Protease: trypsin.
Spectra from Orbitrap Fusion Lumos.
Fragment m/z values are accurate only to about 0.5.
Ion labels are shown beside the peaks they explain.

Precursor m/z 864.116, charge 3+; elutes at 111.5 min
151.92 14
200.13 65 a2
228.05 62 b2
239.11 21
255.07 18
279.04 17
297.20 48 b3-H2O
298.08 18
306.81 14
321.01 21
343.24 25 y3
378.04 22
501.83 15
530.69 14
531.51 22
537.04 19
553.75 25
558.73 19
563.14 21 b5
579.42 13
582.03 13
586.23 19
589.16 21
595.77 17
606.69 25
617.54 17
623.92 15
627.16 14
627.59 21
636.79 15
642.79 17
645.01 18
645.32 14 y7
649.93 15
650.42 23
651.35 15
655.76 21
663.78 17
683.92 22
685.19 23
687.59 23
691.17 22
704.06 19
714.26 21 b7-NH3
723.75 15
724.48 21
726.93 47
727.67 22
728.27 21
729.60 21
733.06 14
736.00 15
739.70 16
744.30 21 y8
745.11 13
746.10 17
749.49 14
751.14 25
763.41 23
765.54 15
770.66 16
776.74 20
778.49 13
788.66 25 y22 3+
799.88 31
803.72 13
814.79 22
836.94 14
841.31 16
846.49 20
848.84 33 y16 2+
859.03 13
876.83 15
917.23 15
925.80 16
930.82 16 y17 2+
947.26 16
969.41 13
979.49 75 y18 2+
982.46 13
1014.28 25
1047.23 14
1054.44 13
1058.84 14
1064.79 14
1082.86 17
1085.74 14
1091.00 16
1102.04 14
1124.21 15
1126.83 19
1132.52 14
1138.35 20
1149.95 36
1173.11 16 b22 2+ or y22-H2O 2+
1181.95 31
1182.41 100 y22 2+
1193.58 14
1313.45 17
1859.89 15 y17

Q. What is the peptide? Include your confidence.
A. NISFTAPYM[+15.9949]TNHQIVIVGASSPVK, probability 0.99

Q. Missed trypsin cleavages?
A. It has none.

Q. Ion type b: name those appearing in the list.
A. b2 and b5.

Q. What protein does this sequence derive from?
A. ABC-type transporter, periplasmic component: PAAT family (H16_A3310, Q0K6J2), residues 110 to 133.